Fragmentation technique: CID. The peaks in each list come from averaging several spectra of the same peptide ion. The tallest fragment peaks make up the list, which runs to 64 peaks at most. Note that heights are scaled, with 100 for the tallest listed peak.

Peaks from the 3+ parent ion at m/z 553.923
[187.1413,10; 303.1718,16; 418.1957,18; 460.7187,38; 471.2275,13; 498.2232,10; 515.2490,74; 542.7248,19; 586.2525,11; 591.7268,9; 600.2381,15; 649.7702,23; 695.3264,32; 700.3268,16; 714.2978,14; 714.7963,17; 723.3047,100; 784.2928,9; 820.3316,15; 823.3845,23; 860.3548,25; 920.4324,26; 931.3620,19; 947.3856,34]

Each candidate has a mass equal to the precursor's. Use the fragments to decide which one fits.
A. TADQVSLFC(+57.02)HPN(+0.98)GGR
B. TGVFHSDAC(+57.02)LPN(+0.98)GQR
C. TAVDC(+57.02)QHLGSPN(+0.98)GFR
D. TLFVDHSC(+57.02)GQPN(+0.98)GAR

D fits best. b and y ions matched: 2 for A, 1 for B, 0 for C and 10 for D.

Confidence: confident
Peaks accounted for: y13++ 723.3047, y5+ 515.2490, y9+ 947.3856, y8+ 860.3548, y12++ 649.7702, y10++ 542.7248, y4+ 418.1957, y13-NH3++ 714.7963, y7+ 700.3268, y3+ 303.1718, y11++ 600.2381, y13-H2O++ 714.2978, a2+ 187.1413, y5-NH3+ 498.2232, y11-NH3++ 591.7268